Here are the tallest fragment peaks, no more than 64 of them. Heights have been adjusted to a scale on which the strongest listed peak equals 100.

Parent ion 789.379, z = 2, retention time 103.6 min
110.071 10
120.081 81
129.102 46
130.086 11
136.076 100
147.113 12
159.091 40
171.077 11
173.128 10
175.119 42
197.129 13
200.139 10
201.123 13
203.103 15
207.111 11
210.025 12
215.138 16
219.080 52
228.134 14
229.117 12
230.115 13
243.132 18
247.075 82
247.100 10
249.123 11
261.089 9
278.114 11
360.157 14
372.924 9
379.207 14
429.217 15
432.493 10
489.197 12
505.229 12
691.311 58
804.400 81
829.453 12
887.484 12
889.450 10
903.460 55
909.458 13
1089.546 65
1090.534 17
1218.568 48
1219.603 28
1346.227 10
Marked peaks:
y1 +R: 175.12
y4 +NSE: 505.23
y5 +W: 691.31
y6 +L: 804.40
y7 +V: 903.46
y8 +W: 1089.55
y9 +E: 1218.57
b2 +DM: 247.08
b3 +I: 360.16
b4 +E: 489.20
a2: 219.08
internal IE-CO: 215.14
internal IE: 243.13
imm. W: 159.09
Proposed peptide: DMIEWVLWNSER
Est. probability: 0.90
Elemental formula: C71H104N18O21S; Matched intensity: 50%; Cleavages seen: 8 of 11; Precursor neutral mass: 1576.743 Da

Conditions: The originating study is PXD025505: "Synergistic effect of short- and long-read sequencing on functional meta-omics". Sample conditions: organism: human gut metagenome; material: feces; clinical group: healthy; extract: protein fraction from sequential DNA/RNA/protein extraction, in-gel tryptic digest. Protein cleavage by trypsin. Measurements were performed with Q Exactive HF as the instrument.